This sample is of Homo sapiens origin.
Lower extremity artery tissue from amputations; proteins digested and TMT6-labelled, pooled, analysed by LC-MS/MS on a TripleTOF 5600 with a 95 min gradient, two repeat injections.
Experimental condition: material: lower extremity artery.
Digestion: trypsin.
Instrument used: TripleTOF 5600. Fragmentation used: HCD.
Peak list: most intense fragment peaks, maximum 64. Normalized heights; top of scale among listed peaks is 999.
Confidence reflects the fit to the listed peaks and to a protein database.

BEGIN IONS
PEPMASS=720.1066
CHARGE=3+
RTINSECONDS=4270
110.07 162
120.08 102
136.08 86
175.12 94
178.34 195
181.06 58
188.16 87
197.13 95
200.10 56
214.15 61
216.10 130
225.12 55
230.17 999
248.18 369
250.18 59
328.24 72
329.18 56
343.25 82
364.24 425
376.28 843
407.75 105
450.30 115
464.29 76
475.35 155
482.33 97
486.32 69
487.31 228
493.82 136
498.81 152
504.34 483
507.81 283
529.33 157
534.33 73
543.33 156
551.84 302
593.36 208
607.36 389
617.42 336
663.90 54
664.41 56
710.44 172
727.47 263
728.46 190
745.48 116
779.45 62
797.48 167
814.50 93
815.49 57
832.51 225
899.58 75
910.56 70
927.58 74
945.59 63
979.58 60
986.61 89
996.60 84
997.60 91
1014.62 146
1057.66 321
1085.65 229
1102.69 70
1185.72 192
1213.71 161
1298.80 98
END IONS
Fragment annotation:
ion	m/z
intact tag	230.17
y1+	376.28
y2+	504.34
b4++	364.24
b9++	607.36
y3+	617.42
a8+	1057.66
b7++	507.81
b4+	727.47
b8+	1085.65
y2-NH3+	487.31
y5+	832.51
a9+	1185.72
b4-NH3+	710.44
b5-NH3+	797.48
b9+	1213.71
b8++	543.33
b7-H2O++	498.81
b7+	1014.62
internal SQ	216.10
y4+	745.48
b5++	407.75
b2-NH3+	482.33
b5+	814.50
b7-NH3+	997.60
b7-H2O+	996.60
b1+	343.25
b6++	464.29
b6+	927.58
b8-H2O++	534.33
b6-NH3+	910.56
y2-H2O+	486.32
y6+	945.59
b2++	250.18
y5-NH3+	815.49
internal QLS	329.18
internal AQ	200.10
b10++	663.90
Assignment: (tmt)-IRIDSLSAQLSQLQK(tmt)
Est. probability: 99%
Next best: none
PTMs: a TMT 6/10/11-plex tag on the N-terminus and a TMT 6/10/11-plex tag on K15
Molecular formula: C89[13C]8H170N24[15N]2O28
Precursor mass error: +4.3 ppm
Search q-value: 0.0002
Protein: Prelamin-A/C (LMNA, P02545)
Residues: 297-311
Protein's organism: Homo sapiens
Observed mass: 2157.298 Da
Order not shown by the fragments: I3-D4